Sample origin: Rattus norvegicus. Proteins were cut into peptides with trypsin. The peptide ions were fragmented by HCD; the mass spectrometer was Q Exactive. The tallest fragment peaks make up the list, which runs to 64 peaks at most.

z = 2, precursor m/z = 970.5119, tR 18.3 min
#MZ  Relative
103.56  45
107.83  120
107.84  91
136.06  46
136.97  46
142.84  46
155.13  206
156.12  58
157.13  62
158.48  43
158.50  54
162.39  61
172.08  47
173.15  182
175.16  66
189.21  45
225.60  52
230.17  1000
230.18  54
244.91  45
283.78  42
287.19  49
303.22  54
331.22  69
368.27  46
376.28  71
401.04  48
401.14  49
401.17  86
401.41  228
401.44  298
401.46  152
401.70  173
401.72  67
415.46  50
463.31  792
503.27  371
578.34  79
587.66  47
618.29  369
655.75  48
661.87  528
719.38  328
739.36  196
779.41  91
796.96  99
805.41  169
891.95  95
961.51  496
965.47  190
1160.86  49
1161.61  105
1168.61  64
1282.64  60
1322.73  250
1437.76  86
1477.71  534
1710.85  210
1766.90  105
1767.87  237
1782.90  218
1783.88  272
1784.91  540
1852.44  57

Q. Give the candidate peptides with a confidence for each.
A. [+229.1629]-TGDDK[+229.1629]GESNDSK[+229.1629] - 0.99

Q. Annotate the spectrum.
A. 230.17 = cleaved tag | 303.22 = a1 | 331.22 = b1 | 376.28 = y1 | 463.31 = y2 | 503.27 = b3 | 578.34 = y3 | 618.29 = b4 | 661.87 = y8++ | 719.38 = y9++ | 739.36 = b10++ | 779.41 = y5 | 805.41 = y11++ | 961.51 = parent-H2O++ | 965.47 = y7 | 1161.61 = b7 | 1322.73 = y8 | 1437.76 = y9 | 1477.71 = b10

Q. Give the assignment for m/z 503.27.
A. m/z 503.27: b3, the first 3 residues (TGD), charge 1+.

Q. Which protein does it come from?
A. Tyrosine-protein phosphatase non-receptor type 11 (Ptpn11, P41499), residues 153 to 164.

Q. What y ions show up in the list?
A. y1, y2, y3, y5, y7, y8, y9 and y11.